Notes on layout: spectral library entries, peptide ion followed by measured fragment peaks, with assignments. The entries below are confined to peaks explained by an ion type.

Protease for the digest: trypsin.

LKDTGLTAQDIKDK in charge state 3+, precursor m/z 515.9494
262.1330 <130> (y2)
315.1264 <114> (int(AQD))
357.2096 <283> (b3)
365.1888 <99> (y6-NH3^2)
390.2322 <397> (y3)
478.2531 <161> (y13^3)
497.2616 <238> (b5-H2O)
503.3135 <321> (y4)
535.7936 <95> (y10-H2O^2)
544.7955 <152> (y10^2)
595.3188 <107> (y11^2)
600.3678 <249> (a6)
618.3422 <999> (y5)
628.3619 <399> (b6)
644.3249 <99> (y12-NH3^2)
711.3919 <193> (b7-H2O)
728.3840 <223> (y6-H2O)
729.3719 <480> (y6-NH3)
729.4228 <149> (b7)
746.3948 <756> (y6)
782.4327 <89> (b8-H2O)
800.4140 <129> (y7-NH3)
817.4380 <722> (y7)
901.4626 <121> (y8-NH3)
918.4860 <153> (y8)
1043.5347 <129> (b10)
1304.6628 <619> (y12)
1414.7363 <461> (y13-H2O)
1432.7532 <245> (y13)
Match confidence: secure, 99%

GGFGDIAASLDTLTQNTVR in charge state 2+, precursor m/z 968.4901
375.2270 <18> (y3)
416.1499 <60> (b5-H2O)
434.1622 <75> (b5)
489.2720 <43> (y4)
519.2510 <66> (a6)
529.2318 <21> (b6-H2O)
547.2470 <154> (b6)
590.2874 <52> (a7)
600.2748 <33> (b7-H2O)
617.3295 <52> (y5)
618.2821 <127> (b7)
661.3243 <41> (a8)
671.3108 <29> (b8-H2O)
689.3216 <192> (b8)
718.3799 <159> (y6)
751.9033 <16> (y14^2)
758.3414 <32> (b9-H2O)
776.3522 <73> (b9)
831.4717 <44> (y7)
871.4208 <12> (b10-H2O)
889.4288 <37> (b10)
911.4595 <11> (y17^2)
932.5103 <53> (y8)
1004.4662 <12> (b11)
1047.5389 <91> (y9)
1160.6293 <30> (y10)
1218.6134 <11> (b13)
1230.6377 <11> (y11-NH3)
1247.6661 <46> (y11)
1318.6996 <40> (y12)
1389.7274 <10> (y13)
1390.7334 <13> (y13 iso1)
1743.8459 <28> (b18-H2O)
1935.9707 <999> (precursor)
Match confidence: secure, 99%